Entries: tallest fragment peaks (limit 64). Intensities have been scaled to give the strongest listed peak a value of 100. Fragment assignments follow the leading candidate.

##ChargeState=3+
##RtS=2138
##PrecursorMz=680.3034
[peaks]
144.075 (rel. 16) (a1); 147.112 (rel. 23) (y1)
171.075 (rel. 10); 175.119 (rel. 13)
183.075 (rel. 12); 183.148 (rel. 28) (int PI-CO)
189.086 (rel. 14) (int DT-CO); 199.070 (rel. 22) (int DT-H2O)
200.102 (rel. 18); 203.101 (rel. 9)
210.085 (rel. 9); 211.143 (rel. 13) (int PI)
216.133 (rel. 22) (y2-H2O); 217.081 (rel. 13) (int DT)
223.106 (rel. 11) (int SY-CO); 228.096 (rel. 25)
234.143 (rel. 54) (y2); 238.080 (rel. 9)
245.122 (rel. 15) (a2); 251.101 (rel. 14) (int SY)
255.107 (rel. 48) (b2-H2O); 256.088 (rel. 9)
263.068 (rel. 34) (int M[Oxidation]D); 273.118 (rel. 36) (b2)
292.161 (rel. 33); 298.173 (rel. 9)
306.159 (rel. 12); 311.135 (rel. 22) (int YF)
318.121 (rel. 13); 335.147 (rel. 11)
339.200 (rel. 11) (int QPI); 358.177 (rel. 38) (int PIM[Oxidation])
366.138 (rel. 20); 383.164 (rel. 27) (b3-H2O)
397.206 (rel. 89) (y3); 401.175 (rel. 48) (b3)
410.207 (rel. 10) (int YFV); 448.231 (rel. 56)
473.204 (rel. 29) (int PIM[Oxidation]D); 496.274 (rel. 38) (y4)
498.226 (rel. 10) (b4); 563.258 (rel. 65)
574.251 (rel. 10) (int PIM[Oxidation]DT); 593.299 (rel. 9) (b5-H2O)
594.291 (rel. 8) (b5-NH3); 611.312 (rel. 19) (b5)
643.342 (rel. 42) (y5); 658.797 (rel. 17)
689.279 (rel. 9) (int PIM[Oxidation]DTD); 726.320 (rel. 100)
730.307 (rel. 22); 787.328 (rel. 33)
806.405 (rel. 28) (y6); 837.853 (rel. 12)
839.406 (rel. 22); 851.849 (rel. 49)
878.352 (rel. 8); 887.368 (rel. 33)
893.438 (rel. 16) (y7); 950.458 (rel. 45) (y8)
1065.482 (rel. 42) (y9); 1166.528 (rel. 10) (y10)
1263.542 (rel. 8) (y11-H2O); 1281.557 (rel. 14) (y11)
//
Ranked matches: {"[Carbamidomethyl]-NTQPIM[Oxidation]DTDGSYFVYSK": "75%"}

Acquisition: The digest was prepared with trypsin. The fragmentation method was HCD, and the measurements were made on Q Exactive.